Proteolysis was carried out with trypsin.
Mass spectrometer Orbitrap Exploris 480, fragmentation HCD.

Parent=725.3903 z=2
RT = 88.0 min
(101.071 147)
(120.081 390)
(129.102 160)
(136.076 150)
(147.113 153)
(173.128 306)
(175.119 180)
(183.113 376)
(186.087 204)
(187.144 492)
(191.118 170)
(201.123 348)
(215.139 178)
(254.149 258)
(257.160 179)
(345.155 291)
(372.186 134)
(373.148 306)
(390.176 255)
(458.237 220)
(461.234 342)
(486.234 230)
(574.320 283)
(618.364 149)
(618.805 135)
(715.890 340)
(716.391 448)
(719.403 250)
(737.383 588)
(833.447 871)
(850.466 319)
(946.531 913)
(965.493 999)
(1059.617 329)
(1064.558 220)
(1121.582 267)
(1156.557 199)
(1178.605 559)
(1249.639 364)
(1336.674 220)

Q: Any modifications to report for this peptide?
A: Modifications to report: none.

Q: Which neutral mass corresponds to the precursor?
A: 1448.766 Da, the result of (m/z minus 1.00728) times 2.

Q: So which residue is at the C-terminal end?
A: K, that is, lysine.

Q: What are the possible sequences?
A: LSAGGVDLYIDQAK
Estimated confidence: fairly confident
Next best: none in contention

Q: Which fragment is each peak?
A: Imm-Q = 101.071 | y1-H2O = 129.102 | Imm-Y = 136.076 | y1 = 147.113 | a2 = 173.128 | b2-H2O = 183.113 | b2 = 201.123 | b3-H2O = 254.149 | y4 = 461.234 | y5 = 574.320 | y6 = 737.383 | y7-NH3 = 833.447 | y7 = 850.466 | y8 = 965.493 | y9 = 1064.558 | y10 = 1121.582 | y11 = 1178.605 | y12 = 1249.639 | y13 = 1336.674
Probably mixed in: QGGFIINTTSIAAR, 2+, precursor 724.90. Ions: y1 = 175.119 | b2 = 186.087 | b4 = 390.176 | y7 = 719.403 | y9 = 946.531 | y10 = 1059.617